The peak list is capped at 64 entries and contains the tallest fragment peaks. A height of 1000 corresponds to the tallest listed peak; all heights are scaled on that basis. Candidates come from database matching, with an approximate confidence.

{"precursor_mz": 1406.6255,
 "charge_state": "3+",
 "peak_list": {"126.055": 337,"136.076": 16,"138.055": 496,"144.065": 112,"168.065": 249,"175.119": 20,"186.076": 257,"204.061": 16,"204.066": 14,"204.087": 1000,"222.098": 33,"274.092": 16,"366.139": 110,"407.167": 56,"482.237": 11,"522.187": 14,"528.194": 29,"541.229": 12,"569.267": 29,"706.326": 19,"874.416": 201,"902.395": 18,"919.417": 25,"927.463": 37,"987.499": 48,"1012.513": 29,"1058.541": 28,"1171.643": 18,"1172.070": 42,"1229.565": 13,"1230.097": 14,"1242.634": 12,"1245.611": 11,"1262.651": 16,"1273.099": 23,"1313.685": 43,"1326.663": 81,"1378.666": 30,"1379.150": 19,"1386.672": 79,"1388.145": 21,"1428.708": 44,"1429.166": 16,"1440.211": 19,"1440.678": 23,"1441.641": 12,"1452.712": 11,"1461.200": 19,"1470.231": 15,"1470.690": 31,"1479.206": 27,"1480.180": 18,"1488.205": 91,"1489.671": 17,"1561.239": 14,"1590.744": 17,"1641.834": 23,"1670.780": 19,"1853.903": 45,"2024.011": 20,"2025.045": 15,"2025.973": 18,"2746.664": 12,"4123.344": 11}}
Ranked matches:
* N[+1444.5339]ISDGFDGIPDNVDAALALPAHSYSGR via the M+1 peak | good, 90%
Theoretical neutral mass: 4215.8490 Da
Taxon: Homo sapiens
Measured neutral mass: 4216.855 Da (M+1 peak)
Residues the ladder does not order: N1-I2, G5-D7, G8-I9, P10-D11, N12-V13, A15-L17, P20-A21, Y24-G26
Peak assignments: 175.12 -> y1+ | 482.24 -> y4+ | 569.27 -> y5+ | 706.33 -> y6+ | 874.42 -> y8+ | 987.50 -> y9+ | 1058.54 -> y10+ | 1313.69 -> y13+ | 1428.71 -> y14+ | 1641.83 -> y16+ | 1853.90 -> y18+ | 927.46 -> y18++ | 2024.01 -> y20+ | 1012.51 -> y20++ | 1172.07 -> y23++ | 1229.57 -> y24++ | 1273.10 -> y25++ | 919.42 -> b9+ | 902.40 -> b9-NH3+ | 1441.64 -> b14-H2O+ | 138.06 -> ox HexNAc fragment | 144.07 -> ox HexNAc fragment | 168.07 -> ox HexNAc-2H2O | 186.08 -> ox HexNAc-H2O | 204.09 -> ox HexNAc | 366.14 -> ox HexHexNAc | 528.19 -> ox Hex2HexNAc | 1386.67 -> Y0++ | 1488.21 -> Y1++ | 1561.24 -> Y1+Fuc++ | 1670.78 -> Y3++ | 541.23 -> internal PDNVD | 136.08 -> imm(Y)

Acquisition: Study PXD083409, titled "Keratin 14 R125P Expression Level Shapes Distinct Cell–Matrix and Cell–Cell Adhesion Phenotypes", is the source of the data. In terms of species, the sample is from Homo sapiens. The study asks how the expression level of the dominant keratin 14 R125P mutation, which causes epidermolysis bullosa simplex, reshapes the adhesome and matrisome. Integrin adhesion complexes were isolated from isogenic human keratinocyte lines expressing defined ratios of wild-type and mutant K14 and quantified by label-free spectral-count proteomics. Experimental condition: material: integrin adhesion complexes from keratinocytes; time: 72 h culture; extract: DTBP-crosslinked integrin adhesion complex isolation, in-gel trypsin digestion. Digestion enzyme: trypsin. The experiment used Q Exactive HF as its mass spectrometer.